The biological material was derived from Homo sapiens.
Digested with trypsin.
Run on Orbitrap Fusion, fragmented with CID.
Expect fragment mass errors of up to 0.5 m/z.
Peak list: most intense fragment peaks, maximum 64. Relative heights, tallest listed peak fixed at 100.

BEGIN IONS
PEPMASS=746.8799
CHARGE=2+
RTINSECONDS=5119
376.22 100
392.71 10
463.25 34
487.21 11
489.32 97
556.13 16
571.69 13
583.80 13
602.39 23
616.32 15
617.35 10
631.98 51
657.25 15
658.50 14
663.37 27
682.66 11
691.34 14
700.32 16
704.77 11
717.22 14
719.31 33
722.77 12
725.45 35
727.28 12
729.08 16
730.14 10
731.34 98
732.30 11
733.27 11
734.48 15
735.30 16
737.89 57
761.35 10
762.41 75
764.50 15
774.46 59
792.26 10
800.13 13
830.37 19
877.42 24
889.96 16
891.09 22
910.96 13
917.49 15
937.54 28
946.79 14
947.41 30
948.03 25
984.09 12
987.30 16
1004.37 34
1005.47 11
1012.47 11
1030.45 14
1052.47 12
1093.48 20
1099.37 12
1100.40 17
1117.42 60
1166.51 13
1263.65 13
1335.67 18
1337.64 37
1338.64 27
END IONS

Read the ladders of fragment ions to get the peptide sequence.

A precursor at m/z 746.8799 with charge 2+ means a neutral mass of 1491.745 Da.

From a start of water plus a proton (19.018), the y ions read from the C-terminal end:
y1 376.22: +357.20 = K(+229.16)
y2 489.32: +113.10 = L/I
y3 602.39: +113.07 = L/I
y5 774.46: +172.07 = a gap that fits A + T, or D + G (order open)
y6 937.54: +163.08 = Y
y7 1052.47: +114.93 = D
y8 1166.51: +114.04 = N
Delta (MH+ - last y): 326.24 = tentatively Y + Y

Reading the b ions from the N-terminus, with a proton (1.007) as the start:
b? 556.13: +555.12 = an unread stretch
b? 719.31: +163.18 = Y
b? 1004.37: +285.06 = a gap that fits E + R, or V + W (order open)
b? 1117.42: +113.05 = L/I
Taking water and the last b ion from MH+ leaves 357.32 = K(+229.16)

Result: <326.24>NDY<172.07>LLK[TMT6plex], incomplete where a mass is shown. Leu and Ile weigh the same, so both are written L.

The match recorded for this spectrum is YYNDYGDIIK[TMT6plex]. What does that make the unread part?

YY accounts for the 326.24 gap (calc. 326.127).
GD accounts for the 172.07 gap (calc. 172.048).
Peptide mass: 1491.745 Da (calculated).

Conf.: near certain, 99%
Fragment matches: 376.22 is y1, 489.32 is y2, 556.13 is b4, 583.80 is y8++, 602.39 is y3, 719.31 is b5, 737.89 is precursor-H2O++, 774.46 is y5, 937.54 is y6, 987.30 is b8-NH3, 1004.37 is b8, 1005.47 is b8 iso1, 1052.47 is y7, 1099.37 is b9-H2O, 1100.40 is b9-NH3, 1117.42 is b9, 1166.51 is y8